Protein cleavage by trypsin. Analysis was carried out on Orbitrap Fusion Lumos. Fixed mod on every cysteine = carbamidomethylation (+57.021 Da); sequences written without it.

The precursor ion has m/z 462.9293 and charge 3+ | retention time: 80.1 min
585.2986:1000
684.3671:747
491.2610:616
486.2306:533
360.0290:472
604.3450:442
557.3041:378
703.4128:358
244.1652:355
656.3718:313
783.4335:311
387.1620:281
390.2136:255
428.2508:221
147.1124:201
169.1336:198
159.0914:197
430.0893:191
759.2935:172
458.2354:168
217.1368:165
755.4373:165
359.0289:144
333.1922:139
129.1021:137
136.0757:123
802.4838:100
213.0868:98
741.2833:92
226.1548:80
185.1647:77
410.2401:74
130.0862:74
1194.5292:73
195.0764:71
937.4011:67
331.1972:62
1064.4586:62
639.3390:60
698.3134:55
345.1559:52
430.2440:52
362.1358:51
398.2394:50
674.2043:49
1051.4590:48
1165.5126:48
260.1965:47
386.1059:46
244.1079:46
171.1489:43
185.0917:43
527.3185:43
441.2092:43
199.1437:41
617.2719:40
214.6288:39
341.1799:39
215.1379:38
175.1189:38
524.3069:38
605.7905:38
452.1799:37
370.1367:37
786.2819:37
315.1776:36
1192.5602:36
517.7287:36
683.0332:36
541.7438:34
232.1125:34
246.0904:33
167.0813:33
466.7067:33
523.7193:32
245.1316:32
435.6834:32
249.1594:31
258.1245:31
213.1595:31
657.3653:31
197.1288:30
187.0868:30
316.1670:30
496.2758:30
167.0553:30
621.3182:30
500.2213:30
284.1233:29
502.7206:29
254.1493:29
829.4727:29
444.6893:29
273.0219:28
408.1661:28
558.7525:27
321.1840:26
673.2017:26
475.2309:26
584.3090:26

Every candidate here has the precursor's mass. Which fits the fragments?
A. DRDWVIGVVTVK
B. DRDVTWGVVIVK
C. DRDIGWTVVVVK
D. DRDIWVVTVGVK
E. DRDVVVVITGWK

Option E. b and y ions matched in the spectrum: 2 for A, 3 for B, 2 for C, 2 for D and 12 for E.

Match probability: 99%
Peak identities:
b5: 585.2986
b6: 684.3671
y4: 491.2610
b4: 486.2306
y5: 604.3450
a5: 557.3041
y6: 703.4128
a6: 656.3718
b7: 783.4335
b3: 387.1620
y3: 390.2136
y1: 147.1124
immonium W: 159.0914
a4: 458.2354
a7: 755.4373
y2: 333.1922
y1-H2O: 129.1021
y7: 802.4838
internal VI-CO: 185.1647
y1-NH3: 130.0862
internal TGW: 345.1559
internal GW: 244.1079
internal VV-CO: 171.1489
internal VV: 199.1437
internal IT: 215.1379
b3-NH3: 370.1367
internal VI: 213.1595
internal IT-H2O: 197.1288
y2-NH3: 316.1670